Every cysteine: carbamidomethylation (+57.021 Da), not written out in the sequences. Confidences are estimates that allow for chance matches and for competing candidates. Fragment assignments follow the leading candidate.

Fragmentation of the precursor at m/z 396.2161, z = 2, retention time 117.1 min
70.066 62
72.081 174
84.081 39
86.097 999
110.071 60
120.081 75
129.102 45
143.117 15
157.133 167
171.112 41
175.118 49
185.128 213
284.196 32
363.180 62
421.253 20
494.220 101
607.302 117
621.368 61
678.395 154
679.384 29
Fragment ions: y1 = 175.118, y3 = 363.180, y4 = 494.220, y5 = 607.302, b2 = 185.128, a2 = 157.133, immonium L/I = 86.097
First choice: LAIMGMR - strong
Modifications: none
Molecular formula: C33H62N10O8S2
Calculated mass: 790.4194 Da
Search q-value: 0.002
Protein match: KAP NTPase domain-containing protein (PP_1936, Q88LJ5)
Protein's organism: Pseudomonas putida
Observed mass: 790.418 Da

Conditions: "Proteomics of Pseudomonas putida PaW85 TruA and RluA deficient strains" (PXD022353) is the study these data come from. The sample originates from Pseudomonas putida KT2440. Experimental condition: strain: PaW85 (KT2440 isogenic); material: whole cells; genotype: rluA deletion; medium: M9 glucose + casamino acids; time: mid-log phase. enzyme=trypsin. Instrument used: LTQ Orbitrap XL.